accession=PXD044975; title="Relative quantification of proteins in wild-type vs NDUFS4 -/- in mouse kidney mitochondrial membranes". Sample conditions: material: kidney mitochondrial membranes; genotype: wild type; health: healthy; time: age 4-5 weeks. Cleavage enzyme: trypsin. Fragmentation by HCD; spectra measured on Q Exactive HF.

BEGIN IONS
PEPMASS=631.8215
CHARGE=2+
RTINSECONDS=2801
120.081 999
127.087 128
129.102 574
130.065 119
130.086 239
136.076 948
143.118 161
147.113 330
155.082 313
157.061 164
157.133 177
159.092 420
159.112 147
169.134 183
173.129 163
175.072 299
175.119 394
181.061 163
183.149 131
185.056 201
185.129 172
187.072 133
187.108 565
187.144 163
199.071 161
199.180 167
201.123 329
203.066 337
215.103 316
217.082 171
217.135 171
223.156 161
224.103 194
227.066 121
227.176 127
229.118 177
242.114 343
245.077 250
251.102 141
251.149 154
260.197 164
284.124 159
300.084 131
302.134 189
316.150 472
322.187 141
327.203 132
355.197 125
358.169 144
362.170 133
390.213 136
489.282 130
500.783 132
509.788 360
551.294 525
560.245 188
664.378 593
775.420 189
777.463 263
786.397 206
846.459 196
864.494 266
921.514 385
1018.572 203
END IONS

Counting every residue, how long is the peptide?
Residue count: 11.

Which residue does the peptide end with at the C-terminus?
Arginine (R)

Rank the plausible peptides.
  EDPGSLLTQFR (99%)

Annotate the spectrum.
imm(F) 120.08
y5 664.38
y4 551.29
y1 175.12
y8 921.51
y9(2+) 509.79
internal PGS 242.11
y7 864.49
y6 777.46
b2 245.08
y9 1018.57
internal PGS-H2O 224.10
a2 217.08
y2 322.19
y9-H2O(2+) 500.78
internal PGSL 355.20
b2-H2O 227.07